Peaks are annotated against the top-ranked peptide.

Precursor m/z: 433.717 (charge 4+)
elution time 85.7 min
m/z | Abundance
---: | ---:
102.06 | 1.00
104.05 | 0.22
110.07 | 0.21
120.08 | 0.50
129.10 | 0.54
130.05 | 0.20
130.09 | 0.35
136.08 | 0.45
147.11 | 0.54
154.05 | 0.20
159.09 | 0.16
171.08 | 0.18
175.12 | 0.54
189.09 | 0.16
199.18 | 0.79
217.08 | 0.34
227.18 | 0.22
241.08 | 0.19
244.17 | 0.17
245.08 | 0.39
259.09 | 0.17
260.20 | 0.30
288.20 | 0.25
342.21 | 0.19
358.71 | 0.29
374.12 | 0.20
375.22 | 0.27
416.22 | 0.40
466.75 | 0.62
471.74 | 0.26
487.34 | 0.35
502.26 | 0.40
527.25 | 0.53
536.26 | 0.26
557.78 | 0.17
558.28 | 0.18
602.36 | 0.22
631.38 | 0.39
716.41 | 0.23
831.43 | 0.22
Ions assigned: immonium E (102.06); y1-H2O (129.10); y1-NH3 (130.09); y1 (147.11); internal-TD-CO (189.09); a2 (199.18); internal-TD (217.08); b2 (227.18); internal-EE-H2O (241.08); y4++ (244.17); internal-DE (245.08); internal-EE (259.09); b3 (342.21); y6++ (358.71); internal-DEE (374.12); y7++ (416.22); y8++ (466.75); y4 (487.34); y9++ (502.26); y10-H2O++ (557.78); y10-NH3++ (558.28); y5 (602.36); y6 (716.41); y7 (831.43)
Candidates:
1. LLDEEEATDNDLRAK (secure, 99%)
Explained intensity: 63%
Observed mass: 1730.839 Da

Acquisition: The sample derives from Homo sapiens. Recorded for this sample: material: colorectal tissue, microdissected cells (FFPE); clinical group: adenoma. Enzymatic digestion was performed using trypsin. Fragmentation: HCD.